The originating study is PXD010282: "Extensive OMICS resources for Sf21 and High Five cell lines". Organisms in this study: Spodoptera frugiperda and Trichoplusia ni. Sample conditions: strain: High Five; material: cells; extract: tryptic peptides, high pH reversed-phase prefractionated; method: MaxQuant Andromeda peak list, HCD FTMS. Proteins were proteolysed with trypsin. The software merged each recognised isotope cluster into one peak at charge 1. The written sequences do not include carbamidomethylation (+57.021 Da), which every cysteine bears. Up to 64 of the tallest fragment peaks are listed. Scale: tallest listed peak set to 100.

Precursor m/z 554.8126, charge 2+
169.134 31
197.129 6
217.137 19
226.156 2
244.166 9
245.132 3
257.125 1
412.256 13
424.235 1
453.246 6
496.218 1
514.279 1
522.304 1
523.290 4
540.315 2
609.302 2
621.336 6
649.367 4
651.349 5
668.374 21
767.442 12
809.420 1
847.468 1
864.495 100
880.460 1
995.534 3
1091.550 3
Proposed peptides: {"LMPVQQPAPK": "confident, 99%"}
Elemental formula: C50H85N13O13S | Theoretical neutral mass: 1107.6111 Da | Error: -0.4 ppm | Explained intensity: 94% | Cleavages seen: 7 of 9 | Measured neutral mass: 1107.611 Da
Fragment assignments: 169.134: internal-PV-CO, 197.129: internal-PV, 217.137: a2, 226.156: y2-H2O, 244.166: y2, 245.132: b2, 257.125: internal-QQ, 412.256: y4, 424.235: y8-NH3++, 453.246: internal-PVQQ, 523.290: y5-NH3, 540.315: y5, 621.336: internal-PVQQPA, 651.349: y6-NH3, 668.374: y6, 767.442: y7, 847.468: y8-NH3, 864.495: y8, 995.534: y9